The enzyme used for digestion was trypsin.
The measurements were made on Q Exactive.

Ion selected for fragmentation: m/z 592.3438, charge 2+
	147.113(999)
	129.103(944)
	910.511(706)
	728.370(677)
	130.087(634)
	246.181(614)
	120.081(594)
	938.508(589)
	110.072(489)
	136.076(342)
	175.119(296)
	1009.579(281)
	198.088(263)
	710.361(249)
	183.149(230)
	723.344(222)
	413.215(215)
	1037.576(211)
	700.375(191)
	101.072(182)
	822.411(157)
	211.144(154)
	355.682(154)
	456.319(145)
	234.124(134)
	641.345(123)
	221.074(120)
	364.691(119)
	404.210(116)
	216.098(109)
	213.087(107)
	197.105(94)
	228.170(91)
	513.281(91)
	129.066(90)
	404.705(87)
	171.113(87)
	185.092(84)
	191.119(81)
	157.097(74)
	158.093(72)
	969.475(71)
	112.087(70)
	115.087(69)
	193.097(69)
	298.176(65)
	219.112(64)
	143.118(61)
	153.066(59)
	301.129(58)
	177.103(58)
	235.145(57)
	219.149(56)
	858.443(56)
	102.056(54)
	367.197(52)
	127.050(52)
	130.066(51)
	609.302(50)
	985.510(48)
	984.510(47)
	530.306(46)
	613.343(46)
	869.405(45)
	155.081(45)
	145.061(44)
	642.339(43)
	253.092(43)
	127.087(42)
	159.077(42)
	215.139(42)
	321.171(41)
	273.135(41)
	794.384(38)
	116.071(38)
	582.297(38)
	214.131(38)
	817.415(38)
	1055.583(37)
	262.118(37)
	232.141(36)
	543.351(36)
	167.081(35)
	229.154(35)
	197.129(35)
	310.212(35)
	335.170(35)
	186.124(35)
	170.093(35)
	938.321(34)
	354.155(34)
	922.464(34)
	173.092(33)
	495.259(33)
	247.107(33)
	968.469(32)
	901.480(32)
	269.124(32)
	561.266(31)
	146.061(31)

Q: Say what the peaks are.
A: 101.072 is Q immonium, 102.056 is E immonium, 112.087 is R-NH3 immonium, 129.103 is y1-H2O, 130.087 is y1-NH3, 147.113 is y1, 197.105 is b2-NH3, 214.131 is b2, 228.170 is y2-H2O, 229.154 is y2-NH3, 246.181 is y2, 298.176 is internal-SPI, 310.212 is internal-PIV, 321.171 is b6^2, 355.682 is b7-H2O^2, 364.691 is b7^2, 404.210 is b8-H2O^2, 404.705 is b8-NH3^2, 413.215 is b8^2, 456.319 is y4, 513.281 is b5, 543.351 is y5, 700.375 is a7, 710.361 is b7-H2O, 728.370 is b7, 910.511 is a9, 938.508 is b9, 1009.579 is a10, 1037.576 is b10

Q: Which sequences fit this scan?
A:
#1 GREGLQSPIVK [very high, 99%]

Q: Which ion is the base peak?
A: It is y1 at m/z 147.113: the last residue (K), charge 1+.

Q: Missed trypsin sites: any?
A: Missed cleavage count: 1; located after R2.

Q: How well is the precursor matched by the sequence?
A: m/z calculated: 592.3433. Resulting error: +0.8 ppm.